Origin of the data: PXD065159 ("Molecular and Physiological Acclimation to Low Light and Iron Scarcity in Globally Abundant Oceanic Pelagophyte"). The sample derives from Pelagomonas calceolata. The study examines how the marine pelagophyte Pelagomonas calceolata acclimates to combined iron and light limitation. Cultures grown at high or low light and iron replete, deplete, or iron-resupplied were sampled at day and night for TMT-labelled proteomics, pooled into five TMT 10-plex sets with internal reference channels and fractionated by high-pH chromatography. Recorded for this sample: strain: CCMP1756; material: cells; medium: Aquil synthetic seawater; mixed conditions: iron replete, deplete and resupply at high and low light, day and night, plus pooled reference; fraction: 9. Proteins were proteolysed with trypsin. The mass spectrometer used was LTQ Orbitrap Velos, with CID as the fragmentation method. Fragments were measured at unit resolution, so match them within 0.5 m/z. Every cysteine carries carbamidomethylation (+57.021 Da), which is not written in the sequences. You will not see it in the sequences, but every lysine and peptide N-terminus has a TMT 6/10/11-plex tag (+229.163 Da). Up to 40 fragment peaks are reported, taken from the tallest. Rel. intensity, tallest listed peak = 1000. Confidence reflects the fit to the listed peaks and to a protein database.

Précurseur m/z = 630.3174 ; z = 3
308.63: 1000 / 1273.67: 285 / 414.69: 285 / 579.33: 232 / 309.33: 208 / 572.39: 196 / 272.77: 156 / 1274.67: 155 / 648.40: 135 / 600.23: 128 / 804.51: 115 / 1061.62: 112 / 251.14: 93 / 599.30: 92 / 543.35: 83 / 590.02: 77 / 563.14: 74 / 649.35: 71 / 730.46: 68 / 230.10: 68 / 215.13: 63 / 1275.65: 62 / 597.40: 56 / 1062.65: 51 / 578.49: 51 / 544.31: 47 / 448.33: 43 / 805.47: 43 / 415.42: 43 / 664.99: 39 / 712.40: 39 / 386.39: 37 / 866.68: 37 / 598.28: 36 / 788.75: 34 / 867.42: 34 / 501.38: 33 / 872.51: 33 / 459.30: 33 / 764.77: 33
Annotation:
y3	448.33
y5	648.40
y7	804.51
y10	1061.62
y12	1273.67
b1	386.39
b2	501.38
b2++	251.14
b3++	308.63
b5++	414.69
b11++	664.99
y6-NH3	730.46
b3-NH3	599.30
b12-H2O++	712.40
b8++ or y4-H2O	543.35
y5 13C	649.35
y7 13C	805.47
y10 13C	1062.65
y12 13C	1274.67
Ranked matches:
1. RDDPDAGEGVSLLCR (99%)
Modifications: only the fixed ones
Bonds covered: 8 of 14
Protein match: RRM domain-containing protein (PECAL_5P15880, A0A8J2SU63)
Protein positions: 44-58
Precursor neutral mass: 1887.930 Da
Residues the ladder does not order: P4-D5, A6-E8, G9-V10, L13-R15